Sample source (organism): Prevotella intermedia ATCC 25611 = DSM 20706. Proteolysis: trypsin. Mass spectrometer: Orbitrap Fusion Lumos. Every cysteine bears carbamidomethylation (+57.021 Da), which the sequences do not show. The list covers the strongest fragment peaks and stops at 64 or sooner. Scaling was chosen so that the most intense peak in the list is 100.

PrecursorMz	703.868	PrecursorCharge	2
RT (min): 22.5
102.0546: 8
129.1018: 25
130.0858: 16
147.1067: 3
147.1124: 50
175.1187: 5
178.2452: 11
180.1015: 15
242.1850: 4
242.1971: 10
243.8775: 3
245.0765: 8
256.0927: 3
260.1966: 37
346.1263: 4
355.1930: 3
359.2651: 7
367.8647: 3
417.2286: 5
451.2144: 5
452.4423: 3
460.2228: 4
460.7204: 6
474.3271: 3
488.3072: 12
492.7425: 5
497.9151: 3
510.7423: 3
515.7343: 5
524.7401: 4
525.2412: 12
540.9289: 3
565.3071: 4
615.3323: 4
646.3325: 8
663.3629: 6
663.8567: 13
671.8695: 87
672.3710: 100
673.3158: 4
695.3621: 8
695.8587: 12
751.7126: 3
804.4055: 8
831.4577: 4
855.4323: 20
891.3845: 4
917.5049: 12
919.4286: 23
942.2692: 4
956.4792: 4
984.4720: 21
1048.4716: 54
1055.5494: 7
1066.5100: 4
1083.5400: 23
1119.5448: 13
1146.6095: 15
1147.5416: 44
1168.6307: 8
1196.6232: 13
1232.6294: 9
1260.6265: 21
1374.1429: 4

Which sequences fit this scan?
{"RIM[Oxidation]TQGTDEVIK": 0.99}

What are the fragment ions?
- y1 +K, 147.1124
- y2 +I, 260.1966
- y3 +V, 359.2651
- y4 +E, 488.3072
- b3 +RIM[Oxidation], 417.2286
- b5 +TQ, 646.3325
- b7 +GT, 804.4055
- b8 +D, 919.4286
- b8++, 460.2228
- b9 +E, 1048.4716
- b9++, 524.7401
- b10 +V, 1147.5416
- b11 +I, 1260.6265
- y1-H2O, 129.1018
- y1-NH3, 130.0858
- y2-H2O, 242.1850
- y10-H2O, 1119.5448
- y11-H2O, 1232.6294
- b8-CH4SO, 855.4323
- b8-H2O++, 451.2144
- b9-CH4SO, 984.4720
- b9-H2O++, 515.7343
- b10-CH4SO, 1083.5400
- b11-CH4SO, 1196.6232
- a2, 242.1971
- prec-CH4SO++, 671.8695
- prec-NH3++, 695.3621
- DE internal, 245.0765
- TDE internal, 346.1263
- E immonium, 102.0546
- prec-CH4SO++ isotope, 672.3710
- prec-NH3++ isotope, 695.8587

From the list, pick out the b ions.
b3, b5, b7, b8, b9, b10 and b11.

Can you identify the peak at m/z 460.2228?
Ion: b8++. m/z: 460.2228. Corresponds to the first 8 residues (RIMTQGTD), charge 2+.